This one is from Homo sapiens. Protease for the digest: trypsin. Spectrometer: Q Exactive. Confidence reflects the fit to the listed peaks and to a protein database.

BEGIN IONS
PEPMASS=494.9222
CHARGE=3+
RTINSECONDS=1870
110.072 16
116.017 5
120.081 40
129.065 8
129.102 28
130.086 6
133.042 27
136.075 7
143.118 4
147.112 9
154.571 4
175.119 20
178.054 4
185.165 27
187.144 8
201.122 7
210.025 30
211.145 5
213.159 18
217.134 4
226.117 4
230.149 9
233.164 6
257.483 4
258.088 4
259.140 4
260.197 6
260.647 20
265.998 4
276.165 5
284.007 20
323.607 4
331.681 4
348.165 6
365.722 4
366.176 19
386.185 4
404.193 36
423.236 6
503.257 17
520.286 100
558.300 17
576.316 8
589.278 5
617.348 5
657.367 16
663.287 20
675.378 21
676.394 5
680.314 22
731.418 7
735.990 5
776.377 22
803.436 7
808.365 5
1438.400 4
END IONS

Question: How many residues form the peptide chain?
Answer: Number of residues: 12.

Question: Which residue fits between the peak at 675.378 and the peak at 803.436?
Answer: The two peaks differ by 128.058; this matches glutamine (Q), residue mass 128.059.

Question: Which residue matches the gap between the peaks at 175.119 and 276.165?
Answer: The residue mass of threonine (T) is 101.048, which matches the gap of 101.046.

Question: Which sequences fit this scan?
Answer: EVHPLVQC(cam)PFTR (secure, 99%)

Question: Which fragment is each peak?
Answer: 110.07 [imm(H)]; 120.08 [imm(F)]; 133.04 [imm(C(cam))]; 175.12 [y1]; 185.17 [int(LV-CO)]; 201.12 [a2]; 211.15 [int(PL)]; 213.16 [int(LV)]; 258.09 [int(C(cam)P)]; 259.14 [y2-NH3]; 260.65 [y4++]; 276.17 [y2]; 348.17 [b3-H2O]; 366.18 [b3]; 423.24 [y3]; 503.26 [y4-NH3]; 520.29 [y4]; 558.30 [b5-H2O]; 576.32 [b5]; 657.37 [b6-H2O]; 663.29 [y5-NH3]; 675.38 [b6]; 680.31 [y5]; 803.44 [b7]; 808.37 [y6]

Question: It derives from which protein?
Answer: Ectonucleotide pyrophosphatase/phosphodiesterase family member 1 (ENPP1, P22413), residues 607 to 618.

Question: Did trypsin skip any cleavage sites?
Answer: No site was missed.

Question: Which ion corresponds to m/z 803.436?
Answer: m/z 803.436 is assigned as b7, that is, the first 7 residues (EVHPLVQ), charge 1+.